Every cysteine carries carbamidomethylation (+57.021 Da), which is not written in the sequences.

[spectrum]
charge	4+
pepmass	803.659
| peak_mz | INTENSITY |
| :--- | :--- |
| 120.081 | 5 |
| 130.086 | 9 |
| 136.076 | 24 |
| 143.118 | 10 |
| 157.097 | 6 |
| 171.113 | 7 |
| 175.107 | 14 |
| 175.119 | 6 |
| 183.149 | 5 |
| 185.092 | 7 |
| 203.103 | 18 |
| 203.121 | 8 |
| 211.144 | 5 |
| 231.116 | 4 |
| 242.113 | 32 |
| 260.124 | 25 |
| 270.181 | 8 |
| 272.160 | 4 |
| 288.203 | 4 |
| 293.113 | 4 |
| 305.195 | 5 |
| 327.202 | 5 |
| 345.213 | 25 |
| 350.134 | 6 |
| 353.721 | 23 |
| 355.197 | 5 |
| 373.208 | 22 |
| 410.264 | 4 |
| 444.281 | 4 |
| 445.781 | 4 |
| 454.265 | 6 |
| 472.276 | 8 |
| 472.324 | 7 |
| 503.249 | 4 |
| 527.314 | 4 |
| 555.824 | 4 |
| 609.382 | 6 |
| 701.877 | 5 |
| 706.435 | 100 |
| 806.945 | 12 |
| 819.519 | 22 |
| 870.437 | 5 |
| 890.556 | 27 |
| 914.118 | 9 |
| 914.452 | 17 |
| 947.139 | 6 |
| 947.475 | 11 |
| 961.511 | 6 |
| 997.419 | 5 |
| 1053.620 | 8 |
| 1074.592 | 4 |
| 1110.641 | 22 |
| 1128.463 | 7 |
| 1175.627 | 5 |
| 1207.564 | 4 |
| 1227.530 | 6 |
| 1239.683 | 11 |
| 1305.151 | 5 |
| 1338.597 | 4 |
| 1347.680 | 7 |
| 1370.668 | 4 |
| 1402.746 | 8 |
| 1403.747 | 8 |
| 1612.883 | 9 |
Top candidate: TTGIVMDSGDGVTHT[Formyl]VPIYEGYALPHAILR
Certainty: very low
Close rivals: TTGIVMDSGDGVT[Formyl]HTVPIYEGYALPHAILR (very low); TTGIVMDS[Formyl]GDGVTHTVPIYEGYALPHAILR (very low)
Measured neutral mass: 3210.607 Da
Identified fragments for the leading candidate: y6 at 706.435; b3-H2O at 242.113; y8 at 890.556; b3 at 260.124; a4 at 345.213; immonium Y at 136.076; y6²⁺ at 353.721; y10 at 1110.641; b4 at 373.208; y7 at 819.519; b2 at 203.103; a2 at 175.107; y14²⁺ at 806.945; y26³⁺ 13C at 947.475; y11 at 1239.683; internal-GI-CO at 143.118; y14 at 1612.883; internal-VM-CO at 203.121; y9 at 1053.620; internal-GIV at 270.181; b5 at 472.276; y12 13C at 1403.747; y12 at 1402.746; b2-H2O at 185.092; internal-GI at 171.113; y4 at 472.324; b5-H2O at 454.265; internal-YEG at 350.134; y5 at 609.382; y1 at 175.119; y26³⁺ at 947.139; internal-GV at 157.097; y24³⁺ at 870.437; y12²⁺ at 701.877; y24²⁺ at 1305.151; b4-H2O at 355.197; internal-PI at 211.144; internal-PI-CO at 183.149; y5²⁺ at 305.195; internal-PIYE at 503.249; y10²⁺ at 555.824; y9²⁺ at 527.314; a5 at 444.281; internal-TGI at 272.160; y2 at 288.203; y8²⁺ at 445.781; y7²⁺ at 410.264; internal-YE at 293.113; internal-VM at 231.116

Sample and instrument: Species of origin: Homo sapiens. Sample conditions: material: laser-microdissected glomeruli from FFPE kidney allograft biopsy. Proteolytic enzyme: trypsin. Spectrometer: Orbitrap Fusion Lumos.